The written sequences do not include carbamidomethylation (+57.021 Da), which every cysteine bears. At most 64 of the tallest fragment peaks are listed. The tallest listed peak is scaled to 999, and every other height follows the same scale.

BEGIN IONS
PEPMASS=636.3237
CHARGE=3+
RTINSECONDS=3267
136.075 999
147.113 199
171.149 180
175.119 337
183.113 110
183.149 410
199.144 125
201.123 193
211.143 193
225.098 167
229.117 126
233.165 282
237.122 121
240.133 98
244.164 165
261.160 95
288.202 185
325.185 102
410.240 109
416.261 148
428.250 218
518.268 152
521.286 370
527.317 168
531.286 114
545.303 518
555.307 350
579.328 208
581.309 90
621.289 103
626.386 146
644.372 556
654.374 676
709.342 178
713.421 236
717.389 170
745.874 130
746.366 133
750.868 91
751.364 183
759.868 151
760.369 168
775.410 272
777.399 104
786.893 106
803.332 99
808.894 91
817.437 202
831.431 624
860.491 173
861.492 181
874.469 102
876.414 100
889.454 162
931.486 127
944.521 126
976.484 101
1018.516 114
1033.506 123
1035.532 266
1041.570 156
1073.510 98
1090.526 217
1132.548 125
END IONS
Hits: {"MRPAVVYGGSNMVEQLR": "99%"}
Mods: none; Molecular formula: C81H135N25O24S2; Calculated mass: 1905.9553 Da; Precursor error: -3.2 ppm; Backbone bonds with an ion: 12 of 16; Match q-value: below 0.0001; Precursor neutral mass: 1905.949 Da
Fragment matches:
136.075: imm Y
654.374: b(6)+
644.372: y(5)+
545.303: y(4)+
555.307: b(5)+
175.119: y(1)+
775.410: y(6)+
1090.526: y(10)+
817.437: b(7)+
201.123: internal VE-CO
288.202: y(2)+
171.149: internal VV-CO
889.454: y(7)+
416.261: y(3)+
931.486: b(9)+
229.117: internal VE
1132.548: b(11)+
199.144: internal VV
1033.506: y(9)+
1018.516: b(10)+
976.484: y(8)+
1073.510: y(10)-NH3+

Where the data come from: The material is from Nasonia vitripennis. The peptides result from digestion with trypsin. Spectra were acquired on Q Exactive HF.